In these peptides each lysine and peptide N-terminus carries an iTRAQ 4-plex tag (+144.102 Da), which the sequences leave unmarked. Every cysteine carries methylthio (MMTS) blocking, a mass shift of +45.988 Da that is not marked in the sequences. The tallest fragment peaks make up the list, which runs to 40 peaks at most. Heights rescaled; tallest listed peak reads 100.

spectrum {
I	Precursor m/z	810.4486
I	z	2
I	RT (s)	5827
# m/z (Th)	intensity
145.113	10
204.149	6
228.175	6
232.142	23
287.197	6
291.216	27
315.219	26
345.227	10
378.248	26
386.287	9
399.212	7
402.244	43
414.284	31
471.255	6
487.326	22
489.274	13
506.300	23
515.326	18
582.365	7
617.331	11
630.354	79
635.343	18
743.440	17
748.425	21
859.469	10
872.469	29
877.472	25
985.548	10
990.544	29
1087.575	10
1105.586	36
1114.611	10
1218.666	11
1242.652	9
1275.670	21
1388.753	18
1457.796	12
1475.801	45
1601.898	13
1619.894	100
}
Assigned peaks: 291.216 is y(1) +K, 378.248 is y(2) +S, 506.300 is y(3) +Q, 635.343 is y(4) +E, 748.425 is y(5) +L, 877.472 is y(6) +E, 990.544 is y(7) +I, 1105.586 is y(8) +D, 1218.666 is y(9) +I, 1275.670 is y(10) +G, 1388.753 is y(11) +L, 232.142 is b(1) +S, 345.227 is b(2) +L, 402.244 is b(3) +G, 515.326 is b(4) +I, 630.354 is b(5) +D, 743.440 is b(6) +I, 872.469 is b(7) +E, 985.548 is b(8) +L, 1114.611 is b(9) +E, 1242.652 is b(10) +Q, 489.274 is y(3)-NH3, 617.331 is y(4)-H2O, 859.469 is y(6)-H2O, 1087.575 is y(8)-H2O, 204.149 is a(1), 1619.894 is parent
Putative peptide: SLGIDIELEQSK (high)
PTMs: only the fixed ones
Molecular formula: C65[13C]6H122N16[15N]2O24
Calculated mass: 1618.9021 Da
Mass error: -12.0 ppm
Explained intensity: 77%
Neutral mass: 1618.883 Da

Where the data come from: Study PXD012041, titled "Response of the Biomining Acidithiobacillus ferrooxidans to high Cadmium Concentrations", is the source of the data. This sample is of Acidithiobacillus ferrooxidans ATCC 53993 origin. Conditions of this sample: strain: ATCC 53993; material: cells; itraq mix: control (114), adapted to 100 mM CdSO4 (115), 60 min shock in 75 mM CdSO4 (116). The protease here was trypsin. MS instrument: TripleTOF 5600.